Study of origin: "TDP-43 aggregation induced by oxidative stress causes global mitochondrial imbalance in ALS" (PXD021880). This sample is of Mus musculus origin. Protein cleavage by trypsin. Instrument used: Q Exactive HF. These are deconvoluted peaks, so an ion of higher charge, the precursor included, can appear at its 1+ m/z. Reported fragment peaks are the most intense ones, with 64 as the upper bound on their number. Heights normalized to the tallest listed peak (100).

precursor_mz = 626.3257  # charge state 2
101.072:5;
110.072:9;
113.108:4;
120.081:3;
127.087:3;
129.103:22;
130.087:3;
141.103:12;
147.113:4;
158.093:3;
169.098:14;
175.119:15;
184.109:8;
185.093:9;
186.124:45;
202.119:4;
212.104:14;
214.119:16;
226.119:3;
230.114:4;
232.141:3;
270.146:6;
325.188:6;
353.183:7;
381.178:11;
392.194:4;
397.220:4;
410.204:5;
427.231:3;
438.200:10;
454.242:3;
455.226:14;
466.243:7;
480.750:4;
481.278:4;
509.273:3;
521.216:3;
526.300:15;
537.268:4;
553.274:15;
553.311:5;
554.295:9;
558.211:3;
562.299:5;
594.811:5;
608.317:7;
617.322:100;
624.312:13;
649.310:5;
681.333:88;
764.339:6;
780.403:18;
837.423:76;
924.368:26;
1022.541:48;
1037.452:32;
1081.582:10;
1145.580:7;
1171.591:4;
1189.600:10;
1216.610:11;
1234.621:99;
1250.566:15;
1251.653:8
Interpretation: QTK[Carbamidomethyl]GVGASGSFR - 0.90
PTMs: carbamidomethylation on K3; Mass error: +0.1 ppm; Intensity explained: 51%; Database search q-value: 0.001; Neutral mass: 1250.637 Da
Ion assignments: 101.072 = a1, 120.081 = immonium F, 158.093 = y1-NH3, 175.119 = y1, 202.119 = a2, 212.104 = b2-H2O, 214.119 = internal GVG, 230.114 = b2, 392.194 = y3-NH3, 397.220 = b3-H2O, 454.242 = b4-H2O, 455.226 = b4-NH3, 466.243 = y4, 553.274 = y5, 553.311 = b5-H2O, 554.295 = b5-NH3, 562.299 = y11^2, 617.322 = parent-H2O^2, 624.312 = y6, 681.333 = y7, 780.403 = y8, 837.423 = y9, 1022.541 = y10, 1251.653 = parent